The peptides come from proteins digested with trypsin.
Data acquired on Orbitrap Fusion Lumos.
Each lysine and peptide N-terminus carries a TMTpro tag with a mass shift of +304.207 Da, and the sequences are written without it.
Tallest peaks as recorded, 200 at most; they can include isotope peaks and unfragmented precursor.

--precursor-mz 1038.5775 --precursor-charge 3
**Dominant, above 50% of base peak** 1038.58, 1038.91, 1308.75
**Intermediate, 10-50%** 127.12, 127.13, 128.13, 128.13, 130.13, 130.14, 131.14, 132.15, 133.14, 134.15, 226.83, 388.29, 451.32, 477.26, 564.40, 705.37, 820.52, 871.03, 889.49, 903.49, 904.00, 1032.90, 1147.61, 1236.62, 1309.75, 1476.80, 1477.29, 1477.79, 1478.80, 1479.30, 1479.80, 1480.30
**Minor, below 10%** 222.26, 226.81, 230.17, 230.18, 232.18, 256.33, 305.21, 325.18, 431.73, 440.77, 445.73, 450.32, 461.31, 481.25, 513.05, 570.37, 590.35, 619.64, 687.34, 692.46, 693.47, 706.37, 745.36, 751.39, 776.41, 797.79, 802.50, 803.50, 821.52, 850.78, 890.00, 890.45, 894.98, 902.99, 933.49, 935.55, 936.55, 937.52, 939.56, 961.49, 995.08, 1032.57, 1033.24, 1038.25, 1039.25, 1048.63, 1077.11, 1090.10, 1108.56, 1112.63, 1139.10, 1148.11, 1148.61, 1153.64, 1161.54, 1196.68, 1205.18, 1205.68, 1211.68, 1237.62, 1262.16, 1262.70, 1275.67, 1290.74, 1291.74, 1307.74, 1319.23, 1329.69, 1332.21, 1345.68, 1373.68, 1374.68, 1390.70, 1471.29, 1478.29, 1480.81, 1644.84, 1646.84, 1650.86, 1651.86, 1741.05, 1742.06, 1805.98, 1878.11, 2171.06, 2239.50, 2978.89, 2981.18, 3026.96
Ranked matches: {"GDIDANAFQHKPYLDQQLK": "likely, 65%", "GDIDANAFQHKPYLDQQIK": "unlikely, 35%"}
Mass alone cannot separate the I and L versions.
Observed mass: 3112.711 Da
Fragment annotation (best match): tag reporter at 127.12 | tag reporter at 127.13 | tag reporter at 128.13 | tag reporter at 128.13 | tag reporter at 130.13 | tag reporter at 130.14 | tag reporter at 131.14 | tag reporter at 132.15 | tag reporter at 133.14 | tag reporter at 134.15 | tag ion at 305.21 | y1 at 451.32 | b2 at 477.26 | y2 at 564.40 | int HK at 570.37 | b3 at 590.35 | b10^2 at 687.34 | y3 at 692.46 | y3+i at 693.47 | b4 at 705.37 | b4+i at 706.37 | b5 at 776.41 | y4-H2O at 802.50 | y4-NH3 at 803.50 | y4 at 820.52 | y4+i at 821.52 | y9^2 at 871.03 | b6 at 890.45 | b11-NH3^2 at 894.98 | b11^2 at 903.49 | b11^2+i at 904.00 | a7 at 933.49 | y5 at 935.55 | y5+i at 936.55 | y10^2 at 939.56 | b7 at 961.49 | y11-NH3^2 at 995.08 | p-H2O^3 at 1032.57 | p-H2O^3+i at 1032.90 | p-H2O^3+2i at 1033.24 | p^3 at 1038.58 | p^3+i at 1038.91 | p^3+2i at 1039.25 | y6 at 1048.63 | y12^2 at 1077.11 | b14^2 at 1090.10 | b8 at 1108.56 | y13^2 at 1112.63 | b15-NH3^2 at 1139.10 | b15^2 at 1147.61 | b15^2+i at 1148.11 | b15^2+2i at 1148.61 | y15-NH3^2 at 1196.68 | y15^2 at 1205.18 | y15^2+i at 1205.68 | y7 at 1211.68 | b9 at 1236.62 | b9+i at 1237.62 | y16^2 at 1262.70 | b17^2 at 1275.67 | y8-H2O at 1290.74 | y8-H2O+i at 1291.74 | y8 at 1308.75 | y8+i at 1309.75 | y17^2 at 1319.23 | b18^2 at 1332.21 | a10 at 1345.68 | b10 at 1373.68 | b10+i at 1374.68 | y9 at 1741.05 | y9+i at 1742.06 | b11 at 1805.98 | y10 at 1878.11